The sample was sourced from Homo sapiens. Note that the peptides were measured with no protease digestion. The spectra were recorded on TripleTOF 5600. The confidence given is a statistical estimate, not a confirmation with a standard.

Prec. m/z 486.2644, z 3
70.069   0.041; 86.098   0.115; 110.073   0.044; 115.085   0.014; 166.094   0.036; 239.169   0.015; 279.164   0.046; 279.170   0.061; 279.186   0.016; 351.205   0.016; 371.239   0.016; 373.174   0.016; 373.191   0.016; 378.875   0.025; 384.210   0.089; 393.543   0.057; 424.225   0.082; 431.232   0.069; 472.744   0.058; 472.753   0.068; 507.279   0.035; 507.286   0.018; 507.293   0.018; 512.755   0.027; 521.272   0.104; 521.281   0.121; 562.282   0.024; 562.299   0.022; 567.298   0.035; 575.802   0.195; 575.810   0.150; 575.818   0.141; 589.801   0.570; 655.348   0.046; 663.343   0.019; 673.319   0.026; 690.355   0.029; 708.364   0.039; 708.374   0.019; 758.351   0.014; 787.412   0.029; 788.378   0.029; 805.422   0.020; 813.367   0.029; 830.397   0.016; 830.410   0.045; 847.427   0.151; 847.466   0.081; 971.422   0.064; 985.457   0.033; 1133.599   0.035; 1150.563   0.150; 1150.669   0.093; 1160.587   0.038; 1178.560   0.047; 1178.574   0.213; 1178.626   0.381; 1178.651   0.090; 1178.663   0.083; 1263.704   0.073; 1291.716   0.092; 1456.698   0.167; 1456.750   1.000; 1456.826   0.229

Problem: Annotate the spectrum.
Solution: y2 +LF = 279.170, b4 = 562.299, b6 +ER = 847.427, b6++ = 424.225, b7++ +P = 472.753, b8++ +P = 521.281, b9 +H = 1178.626, b9++ = 589.801, b10 +L = 1291.716, b5-H2O = 673.319, b6-NH3 = 830.410, b8-NH3++ = 512.755, b9-H2O = 1160.587, a3 = 371.239, a10 = 1263.704, imm. L/I = 86.098, imm. H = 110.073

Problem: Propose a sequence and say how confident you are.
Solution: RELYERPPHLF (prob. 98%)

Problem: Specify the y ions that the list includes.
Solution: y2.